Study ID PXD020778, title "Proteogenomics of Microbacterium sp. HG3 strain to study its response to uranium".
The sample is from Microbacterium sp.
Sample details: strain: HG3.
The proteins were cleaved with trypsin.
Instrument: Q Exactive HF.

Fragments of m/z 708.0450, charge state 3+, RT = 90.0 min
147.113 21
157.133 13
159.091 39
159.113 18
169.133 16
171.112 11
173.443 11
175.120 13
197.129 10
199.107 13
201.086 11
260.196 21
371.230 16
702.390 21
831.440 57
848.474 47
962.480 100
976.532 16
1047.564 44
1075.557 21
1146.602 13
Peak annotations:
mz,ion
147.113,y1
260.196,y2
848.474,y8
976.532,y9
1047.564,y10
702.390,b6
831.440,b7
962.480,b8
1075.557,b9
1146.602,b10
371.230,y3-H2O
ID: LRGFLDEMLAQGTTTVEIK
Match probability: 0.90
Modifications: none
Chemical formula: C93H156N24O30S
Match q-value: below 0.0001
Protein: Imidazolonepropionase (hutI, A0ACD4B7A1)
Measured neutral mass: 2121.113 Da
Residues whose order the peaks leave open: L1-D6, G12-E17